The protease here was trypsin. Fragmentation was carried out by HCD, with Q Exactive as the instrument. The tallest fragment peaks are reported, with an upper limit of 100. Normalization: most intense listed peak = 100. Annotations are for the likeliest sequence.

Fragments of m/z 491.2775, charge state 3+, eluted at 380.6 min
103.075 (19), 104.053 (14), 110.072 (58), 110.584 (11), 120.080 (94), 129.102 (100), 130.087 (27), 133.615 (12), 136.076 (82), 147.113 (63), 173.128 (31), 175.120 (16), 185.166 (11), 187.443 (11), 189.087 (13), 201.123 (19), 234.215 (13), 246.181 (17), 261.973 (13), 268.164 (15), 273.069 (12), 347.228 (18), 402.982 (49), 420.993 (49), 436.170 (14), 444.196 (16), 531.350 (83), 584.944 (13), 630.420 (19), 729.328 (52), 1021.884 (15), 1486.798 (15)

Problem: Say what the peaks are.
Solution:
147.113	y1 +K
246.181	y2 +V
347.228	y3 +T
531.350	y5 +LA
630.420	y6 +V
444.196	b5
729.328	b8 +IGD
129.102	y1-H2O
130.087	y1-NH3
201.123	y4-NH3^2
104.053	imm. M

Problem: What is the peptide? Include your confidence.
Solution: MPSAGIGDLVLATVK, 99%

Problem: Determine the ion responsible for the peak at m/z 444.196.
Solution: The peak at m/z 444.196 is b5: the first 5 residues (MPSAG), charge 1+.